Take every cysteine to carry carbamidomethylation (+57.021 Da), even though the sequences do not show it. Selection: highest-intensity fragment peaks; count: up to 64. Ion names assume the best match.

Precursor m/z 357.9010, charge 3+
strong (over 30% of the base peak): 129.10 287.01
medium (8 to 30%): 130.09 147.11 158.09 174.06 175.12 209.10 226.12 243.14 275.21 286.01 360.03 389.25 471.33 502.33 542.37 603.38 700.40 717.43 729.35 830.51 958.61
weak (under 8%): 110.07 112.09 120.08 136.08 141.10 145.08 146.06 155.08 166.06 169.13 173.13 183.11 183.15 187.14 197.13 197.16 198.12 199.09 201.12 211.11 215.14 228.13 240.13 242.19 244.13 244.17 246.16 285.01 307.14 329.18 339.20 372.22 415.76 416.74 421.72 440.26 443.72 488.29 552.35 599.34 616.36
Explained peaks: 147.11 is y1 | 275.21 is y2 | 389.25 is y3 | 502.33 is y4 | 603.38 is y5 | 717.43 is y6 | 830.51 is y7 | 415.76 is y7++ | 958.61 is y8 | 242.19 is b2 | 129.10 is y1-H2O | 130.09 is y1-NH3 | 372.22 is y3-NH3 | 700.40 is y6-NH3 | 169.13 is b3-H2O++ | 552.35 is b5-H2O | 329.18 is LNT internal
Putative peptide: LKLNTLNKK
Conf.: 99%
Next best: none close
Modifications: none
Theoretical neutral mass: 1070.6812 Da
Taxon: Mus musculus
Precursor neutral mass: 1070.681 Da
Stretches of unproven order: none

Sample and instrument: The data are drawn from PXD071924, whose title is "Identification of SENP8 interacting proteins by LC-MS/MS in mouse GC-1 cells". Source species: Mus musculus. Conditions of this sample: strain: GC-1 spermatogonial cell line; material: cell lysate; extract: anti-Flag immunoprecipitation, in-gel digest. The proteins were cleaved with trypsin. Instrument for these spectra: Orbitrap Fusion Lumos. Where isotope peaks gave a fragment's charge, it was converted to its singly charged m/z.